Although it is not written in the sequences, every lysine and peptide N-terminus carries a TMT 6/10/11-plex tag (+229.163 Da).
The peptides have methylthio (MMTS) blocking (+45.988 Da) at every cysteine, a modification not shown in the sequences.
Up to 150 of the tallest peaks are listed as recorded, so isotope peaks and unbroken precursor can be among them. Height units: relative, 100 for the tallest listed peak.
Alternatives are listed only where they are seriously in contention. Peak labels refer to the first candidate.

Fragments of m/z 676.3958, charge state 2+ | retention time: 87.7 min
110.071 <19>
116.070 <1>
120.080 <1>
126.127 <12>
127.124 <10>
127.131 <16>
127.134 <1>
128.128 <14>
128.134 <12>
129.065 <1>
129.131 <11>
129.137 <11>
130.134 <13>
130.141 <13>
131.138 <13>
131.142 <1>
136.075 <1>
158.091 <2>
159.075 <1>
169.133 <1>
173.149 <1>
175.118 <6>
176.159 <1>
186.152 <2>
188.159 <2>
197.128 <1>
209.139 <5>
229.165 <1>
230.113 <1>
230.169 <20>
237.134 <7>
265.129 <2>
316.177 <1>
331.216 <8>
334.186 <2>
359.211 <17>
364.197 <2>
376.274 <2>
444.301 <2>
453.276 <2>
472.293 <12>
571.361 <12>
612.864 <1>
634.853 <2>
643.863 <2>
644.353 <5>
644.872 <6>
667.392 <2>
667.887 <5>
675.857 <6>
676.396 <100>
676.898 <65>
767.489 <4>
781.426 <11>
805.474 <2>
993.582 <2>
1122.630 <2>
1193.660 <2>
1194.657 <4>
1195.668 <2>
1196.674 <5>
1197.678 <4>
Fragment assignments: y1 +R at 175.118; y7 at 781.426; y9 +IV at 993.582; b1 +E at 359.211; b2 +I at 472.293; b3 +V at 571.361; b5 +PV at 767.489; y1-NH3 at 158.091; a1 at 331.216; a2 at 444.301; p-H2O++ at 667.392; p-NH3++ at 667.887; p++ at 676.396; internal-VP-CO at 169.133; internal-VP at 197.128; internal-VH-CO at 209.139; internal-VH at 237.134; internal-PVH at 334.186; immonium H at 110.071; cleaved tag at 230.169; tag reporter at 126.127; tag reporter at 127.124; tag reporter at 127.131; tag reporter at 127.134; tag reporter at 128.128; tag reporter at 128.134; tag reporter at 129.131; tag reporter at 129.137; tag reporter at 130.134; tag reporter at 130.141; tag reporter at 131.138; tag reporter at 131.142; p++ isotope at 676.898
Possible sequences:
* EIVPVHVSSR, 0.95
Elemental formula: C57[13C]4H103N16[15N]O17; Calculated monoisotopic mass: 1350.7822 Da; Bond coverage: 5 of 9; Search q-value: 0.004; Order taken from the database: P4-V5, H6-S9

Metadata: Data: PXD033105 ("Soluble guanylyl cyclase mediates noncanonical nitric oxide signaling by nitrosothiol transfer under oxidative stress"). Organisms in this study: Mus musculus and Rattus norvegicus. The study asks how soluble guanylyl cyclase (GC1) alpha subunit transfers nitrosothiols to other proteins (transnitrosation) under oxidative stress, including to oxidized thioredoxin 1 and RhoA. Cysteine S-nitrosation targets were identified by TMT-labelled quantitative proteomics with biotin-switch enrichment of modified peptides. Proteins digested with trypsin, TMT 10-plex labelled, pooled, high-pH RP fractionated; biotinylated (formerly S-nitrosated) peptides enriched by avidin affinity; nano-LC C18 on Orbitrap, data-dependent CID MS/MS. Digestion: trypsin. The measurements were made on Q Exactive HF.